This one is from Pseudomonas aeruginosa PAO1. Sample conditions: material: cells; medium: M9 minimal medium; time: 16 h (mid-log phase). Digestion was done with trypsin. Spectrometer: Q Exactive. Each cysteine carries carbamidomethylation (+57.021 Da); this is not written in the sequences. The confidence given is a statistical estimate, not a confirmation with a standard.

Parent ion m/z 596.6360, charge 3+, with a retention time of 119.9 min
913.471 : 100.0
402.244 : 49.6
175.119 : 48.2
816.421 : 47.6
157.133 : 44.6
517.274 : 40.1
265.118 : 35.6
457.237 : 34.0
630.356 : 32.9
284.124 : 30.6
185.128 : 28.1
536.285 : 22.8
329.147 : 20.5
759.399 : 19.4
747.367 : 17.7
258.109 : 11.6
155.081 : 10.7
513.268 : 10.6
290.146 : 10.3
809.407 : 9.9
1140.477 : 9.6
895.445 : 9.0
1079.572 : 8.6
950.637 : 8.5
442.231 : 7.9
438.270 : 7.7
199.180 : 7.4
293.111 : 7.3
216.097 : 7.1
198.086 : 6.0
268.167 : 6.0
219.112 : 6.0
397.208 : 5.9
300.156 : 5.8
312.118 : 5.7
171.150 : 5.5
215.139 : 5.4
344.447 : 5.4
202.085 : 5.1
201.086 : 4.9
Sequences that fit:
1) AIQEAFSQPGELDINR, 99%
PTMs: none | Monoisotopic mass: 1786.8850 Da | Precursor error: +0.7 ppm | Bond coverage: 11 of 15 | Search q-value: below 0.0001 | Protein: DNA topoisomerase 1 (topA, Q9HZJ5) | Position in protein: 151-166 | Precursor neutral mass: 1786.886 Da
Ions assigned: y1 (175.119); y3 (402.244); y4 (517.274); y5 (630.356); y6 (759.399); y7 (816.421); y8 (913.471); y8(2+) (457.237); b2 (185.128); b4 (442.231); b5 (513.268); b7 (747.367); a2 (157.133); internal PG (155.081); internal SQ-H2O (198.086); internal EA (201.086); internal SQ (216.097); internal AF (219.112); internal QE (258.109); internal PGE (284.124); internal GEL (300.156); internal QEA (329.147); internal PGEL (397.208)